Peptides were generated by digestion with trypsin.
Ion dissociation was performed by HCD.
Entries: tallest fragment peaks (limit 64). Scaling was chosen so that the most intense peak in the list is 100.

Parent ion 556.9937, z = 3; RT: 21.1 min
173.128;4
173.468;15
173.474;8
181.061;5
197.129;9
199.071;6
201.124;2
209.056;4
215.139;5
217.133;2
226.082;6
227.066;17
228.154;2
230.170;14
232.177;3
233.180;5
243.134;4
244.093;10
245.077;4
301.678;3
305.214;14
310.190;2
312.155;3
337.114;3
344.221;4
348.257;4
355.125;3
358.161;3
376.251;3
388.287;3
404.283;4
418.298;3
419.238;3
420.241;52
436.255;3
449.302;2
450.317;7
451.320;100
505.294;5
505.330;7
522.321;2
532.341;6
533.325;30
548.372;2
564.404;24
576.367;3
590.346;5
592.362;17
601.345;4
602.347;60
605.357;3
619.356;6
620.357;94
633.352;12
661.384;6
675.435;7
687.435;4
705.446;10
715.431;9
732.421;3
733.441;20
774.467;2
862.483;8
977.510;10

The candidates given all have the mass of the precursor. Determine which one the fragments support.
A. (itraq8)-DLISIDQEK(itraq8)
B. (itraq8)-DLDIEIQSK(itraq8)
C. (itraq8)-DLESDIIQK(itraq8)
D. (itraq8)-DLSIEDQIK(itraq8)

D fits best. The counts of b and y ions that match are 4 for A, 3 for B, 4 for C and 8 for D.

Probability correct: 99%
Annotation: 173.13 LS-CO internal; 201.12 LS internal; 215.14 IE-CO internal; 227.07 ED-H2O internal; 243.13 IE internal; 244.09 DQ internal; 245.08 ED internal; 305.21 tag ion; 358.16 IED internal; 420.24 b1+; 451.32 y1+; 505.33 a2+; 533.33 b2+; 564.40 y2+; 592.36 a3+; 602.35 b3-H2O+; 620.36 b3+; 675.44 y3-NH3+; 705.45 a4+; 715.43 b4-H2O+; 733.44 b4+; 862.48 b5+; 977.51 b6+